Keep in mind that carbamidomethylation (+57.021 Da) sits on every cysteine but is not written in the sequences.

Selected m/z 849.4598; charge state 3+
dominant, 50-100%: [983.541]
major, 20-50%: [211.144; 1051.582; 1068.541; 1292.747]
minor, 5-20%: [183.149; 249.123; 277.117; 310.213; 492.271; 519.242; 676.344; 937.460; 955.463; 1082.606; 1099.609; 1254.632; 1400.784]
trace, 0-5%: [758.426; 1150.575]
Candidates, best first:
#1 IQQHDFSVIWPIVPQWNVIAR (0.90)
Mods: none
Elemental formula: C121H180N32O29
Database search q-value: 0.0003
Order not fixed by the main ion series: I1-V8, P14-Q15, W16-R21
Assignments: 758.43 -> y6; 983.54 -> y8; 492.27 -> y8++; 1082.61 -> y9; 1292.75 -> y11; 955.46 -> b8; 1068.54 -> b9; 1254.63 -> b10; 676.34 -> b11++; 937.46 -> b8-H2O; 183.15 -> internal PI-CO; 211.14 -> internal PI; 310.21 -> internal PIV

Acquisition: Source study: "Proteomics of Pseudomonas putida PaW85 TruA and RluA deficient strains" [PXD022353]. This sample is of Pseudomonas putida KT2440 origin. Recorded for this sample: strain: PaW85 (KT2440 isogenic); material: whole cells; genotype: rluA deletion; medium: M9 glucose + casamino acids; time: mid-log phase. Digestion was done with trypsin. For these measurements the instrument was LTQ Orbitrap XL.